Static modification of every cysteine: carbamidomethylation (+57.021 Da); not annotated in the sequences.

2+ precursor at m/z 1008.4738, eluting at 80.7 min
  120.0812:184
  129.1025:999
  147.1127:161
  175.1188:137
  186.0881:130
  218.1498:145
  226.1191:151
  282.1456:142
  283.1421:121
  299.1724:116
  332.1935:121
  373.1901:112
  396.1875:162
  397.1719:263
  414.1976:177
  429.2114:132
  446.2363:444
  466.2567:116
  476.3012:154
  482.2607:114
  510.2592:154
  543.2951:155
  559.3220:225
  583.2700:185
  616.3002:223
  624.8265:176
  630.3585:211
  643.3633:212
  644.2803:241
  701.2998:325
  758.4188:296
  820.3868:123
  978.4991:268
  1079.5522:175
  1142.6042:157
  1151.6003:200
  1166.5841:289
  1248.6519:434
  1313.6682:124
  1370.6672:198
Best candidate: [+42.0106]-CLLGCGFSTGYGAAINNAK (99%)
Error: +4.4 ppm
From protein: All-trans-retinol dehydrogenase [NAD(+)] ADH4 (ADH4, P08319)
Neutral mass: 2014.933 Da
Order not fixed by the main ion series: C1-L3, G4-C5, G10-Y11, G12-A13
Ion assignments:
- y1, 147.1127
- y2, 218.1498
- y3, 332.1935
- y4, 446.2363
- y5, 559.3220
- y6, 630.3585
- y8, 758.4188
- y10, 978.4991
- y11, 1079.5522
- y12, 1166.5841
- y13, 1313.6682
- y14, 1370.6672
- b3, 429.2114
- y1-H2O, 129.1025
- internal AIN, 299.1724
- immonium F, 120.0812

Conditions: The sample was obtained from Homo sapiens. The sample: material: liver tissue; method: LC-MS/MS, Q Exactive HF. Fragmentation = HCD.